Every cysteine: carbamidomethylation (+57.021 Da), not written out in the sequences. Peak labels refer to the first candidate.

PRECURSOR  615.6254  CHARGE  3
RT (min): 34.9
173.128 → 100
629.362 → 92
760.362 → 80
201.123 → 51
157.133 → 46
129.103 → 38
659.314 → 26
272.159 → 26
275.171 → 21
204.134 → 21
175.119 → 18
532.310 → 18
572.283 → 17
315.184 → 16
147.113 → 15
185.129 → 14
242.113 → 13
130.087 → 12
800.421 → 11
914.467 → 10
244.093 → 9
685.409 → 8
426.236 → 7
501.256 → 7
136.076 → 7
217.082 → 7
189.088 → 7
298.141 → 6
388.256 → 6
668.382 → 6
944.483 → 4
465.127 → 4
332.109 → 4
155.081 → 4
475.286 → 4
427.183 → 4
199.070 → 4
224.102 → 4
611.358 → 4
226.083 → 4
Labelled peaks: y1 +K = 147.113, y2 +G = 204.134, y3 +A = 275.171, y4 +L = 388.256, y5 +S = 475.286, y6 +G = 532.310, y7 +P = 629.362, y7++ = 315.184, y9 +GN = 800.421, y10 +N = 914.467, b2 +SL = 201.123, b3 +A = 272.159, y1-H2O = 129.103, y1-NH3 = 130.087, a2 = 173.128, PG internal = 155.081, LA-CO internal = 157.133, LA internal = 185.129, SE-CO internal = 189.088, SE-H2O internal = 199.070, SE internal = 217.082, PGS-H2O internal = 224.102, PGS internal = 242.113, DQ internal = 244.093, SED internal = 332.109, PGSLA internal = 426.236
Suggested sequence: SLAASEDQENGNPGSLAGK (confidence 99%)
Modified residues: none
Elemental formula: C74H121N23O32
Monoisotopic mass: 1843.8548 Da
Matched intensity: 74%
Neutral mass: 1843.854 Da

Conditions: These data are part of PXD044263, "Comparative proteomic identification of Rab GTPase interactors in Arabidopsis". The analysed material came from Arabidopsis thaliana. Conditions of this sample: strain: Col-0; material: roots; treatment: naphthyl acetic acid; dose: 5 µM; time: 3 days after treatment (17 days growth); medium: 0.3x Murashige and Skoog, 1% sucrose, liquid; extract: anti-GFP co-immunoprecipitation of crosslinked microsomes. The digestion used trypsin. Spectrometer: Q Exactive.